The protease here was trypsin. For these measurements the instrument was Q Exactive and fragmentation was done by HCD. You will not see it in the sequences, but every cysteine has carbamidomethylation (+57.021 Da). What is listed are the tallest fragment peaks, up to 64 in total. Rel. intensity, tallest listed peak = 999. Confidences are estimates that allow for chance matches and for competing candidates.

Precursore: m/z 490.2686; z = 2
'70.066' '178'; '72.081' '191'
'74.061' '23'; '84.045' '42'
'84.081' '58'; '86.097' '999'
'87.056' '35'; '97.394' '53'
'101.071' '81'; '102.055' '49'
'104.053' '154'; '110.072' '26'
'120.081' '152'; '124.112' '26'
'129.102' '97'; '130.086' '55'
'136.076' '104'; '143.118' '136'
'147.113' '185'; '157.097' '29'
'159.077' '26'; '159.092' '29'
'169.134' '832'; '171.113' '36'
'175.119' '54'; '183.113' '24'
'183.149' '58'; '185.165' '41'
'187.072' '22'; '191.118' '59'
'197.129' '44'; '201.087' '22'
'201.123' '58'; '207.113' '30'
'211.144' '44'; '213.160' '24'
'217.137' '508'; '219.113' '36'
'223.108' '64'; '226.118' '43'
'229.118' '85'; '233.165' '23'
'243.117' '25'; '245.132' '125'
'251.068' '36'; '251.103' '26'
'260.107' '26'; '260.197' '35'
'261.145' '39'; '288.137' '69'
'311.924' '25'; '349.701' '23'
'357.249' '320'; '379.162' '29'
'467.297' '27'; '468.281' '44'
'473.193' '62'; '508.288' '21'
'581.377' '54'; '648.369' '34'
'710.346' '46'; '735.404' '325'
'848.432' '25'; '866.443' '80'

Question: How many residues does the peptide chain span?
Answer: It has 8 residues.

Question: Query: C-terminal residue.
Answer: K, that is, lysine.

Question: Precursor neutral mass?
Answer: Taking the proton mass 1.00728 off the m/z and then multiplying by 2 gives 978.523 Da.

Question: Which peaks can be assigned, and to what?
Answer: y_1 +K at 147.11, y_2 +I at 260.20, y_3 +P at 357.25, y_5 +YQ at 648.37, y_6 +S at 735.40, y_7 +M at 866.44, b_2 +LM at 245.13, y_1-H2O at 129.10, y_1-NH3 at 130.09, y_4-H2O at 467.30, y_4-NH3 at 468.28, y_7-H2O at 848.43, a_2 at 217.14, PI-CO internal at 183.15, PI internal at 211.14, SY-CO internal at 223.11, QP internal at 226.12, SY internal at 251.10, SYQ internal at 379.16, imm. P at 70.07, imm. Q-NH3 at 84.05, imm. K-NH3 at 84.08, imm. L/I at 86.10, imm. Q at 101.07, imm. M at 104.05, imm. Y at 136.08

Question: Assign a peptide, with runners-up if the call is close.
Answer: {"LMSYQPIK": 0.99}